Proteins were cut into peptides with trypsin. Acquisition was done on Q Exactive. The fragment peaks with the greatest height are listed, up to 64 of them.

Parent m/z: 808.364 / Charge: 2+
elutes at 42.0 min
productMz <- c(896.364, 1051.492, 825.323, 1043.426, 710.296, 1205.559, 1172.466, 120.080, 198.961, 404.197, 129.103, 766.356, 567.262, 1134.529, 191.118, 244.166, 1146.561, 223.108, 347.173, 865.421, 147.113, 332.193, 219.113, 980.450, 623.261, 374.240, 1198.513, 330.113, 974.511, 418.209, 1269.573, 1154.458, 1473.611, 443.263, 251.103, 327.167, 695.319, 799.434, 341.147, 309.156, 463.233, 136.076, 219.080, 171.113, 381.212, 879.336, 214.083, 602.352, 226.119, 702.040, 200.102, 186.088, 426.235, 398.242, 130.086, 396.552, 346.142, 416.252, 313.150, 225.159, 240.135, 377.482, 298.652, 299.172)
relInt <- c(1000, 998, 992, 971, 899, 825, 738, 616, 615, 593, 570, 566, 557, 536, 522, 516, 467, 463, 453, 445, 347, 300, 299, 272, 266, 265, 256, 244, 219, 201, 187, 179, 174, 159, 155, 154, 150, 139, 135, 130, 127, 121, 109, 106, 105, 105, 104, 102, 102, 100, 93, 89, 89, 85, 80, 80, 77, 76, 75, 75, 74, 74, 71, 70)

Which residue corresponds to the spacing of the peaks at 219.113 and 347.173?
Here the gap is 128.060, a match for glutamine (Q) with its residue mass of 128.059.

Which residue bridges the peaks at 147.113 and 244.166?
The observed gap, 97.053, agrees with the residue mass of proline (P), 97.053.

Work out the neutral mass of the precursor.
1614.713 Da, where the mass equals 2 times (m/z − 1.00728).

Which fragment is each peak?
- 147.113: y1+ +K
- 244.166: y2+ +P
- 404.197: y3+ +C[+57.0215]
- 567.262: y4+ +Y
- 695.319: y5+ +Q
- 766.356: y6+ +A
- 865.421: y7+ +V
- 980.450: y8+ +D
- 1051.492: y9+ +A
- 1198.513: y10+ +M[+15.9949]
- 1269.573: y11+ +A
- 219.113: b2+ +AF
- 347.173: b3+ +Q
- 418.209: b4+ +A
- 129.103: y1-H2O+
- 130.086: y1-NH3+
- 1134.529: y10-CH4SO+
- 1205.559: y11-CH4SO+
- 191.118: a2+
- 299.172: VAQ internal
- 120.080: immonium F
- 136.076: immonium Y

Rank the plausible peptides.
AFQAM[+15.9949]ADVAQYC[+57.0215]PK
Probability correct: 0.99
Next best: n/a